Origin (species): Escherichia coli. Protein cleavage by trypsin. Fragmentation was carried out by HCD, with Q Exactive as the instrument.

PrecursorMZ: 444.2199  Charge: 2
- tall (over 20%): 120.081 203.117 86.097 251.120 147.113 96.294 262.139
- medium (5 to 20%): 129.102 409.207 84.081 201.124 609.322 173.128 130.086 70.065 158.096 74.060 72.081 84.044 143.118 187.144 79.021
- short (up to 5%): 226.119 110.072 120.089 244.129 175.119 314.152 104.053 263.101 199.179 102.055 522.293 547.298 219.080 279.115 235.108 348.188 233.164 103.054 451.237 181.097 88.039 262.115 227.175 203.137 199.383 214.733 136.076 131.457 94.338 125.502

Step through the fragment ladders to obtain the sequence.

Precursor: m/z 444.2199; charge: 2+; neutral mass: 886.425 Da.

y series, read from the C-terminus, starting from water plus a proton (19.018):
y1 147.113: +128.095 = K
y2 262.139: +115.026 = D
y3 409.207: +147.068 = F
y4 522.293: +113.086 = L/I
y5 609.322: +87.029 = S
Subtracting the last y ion from MH+: 278.11 = a gap consistent with F + M

From these steps alone: [gap 278.11]SLFDK. L stands for leucine or isoleucine, which have the same mass.

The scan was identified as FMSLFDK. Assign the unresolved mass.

FM accounts for the 278.11 gap (calc. 278.109).
Its calculated mass is 886.426 Da, and the precursor gives 886.425.

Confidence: almost certain
Ion assignments:
84.081,K-NH3 immonium
86.097,L/I immonium
88.039,D immonium
104.053,M immonium
120.081,F immonium
129.102,y1-H2O
130.086,y1-NH3
147.113,y1
173.128,int. SL-CO
201.124,int. SL
219.080,int. MS
235.108,int. FD-CO
244.129,y2-H2O
251.120,a2
262.139,y2
263.101,int. FD
279.115,b2
348.188,int. SLF
409.207,y3
522.293,y4
609.322,y5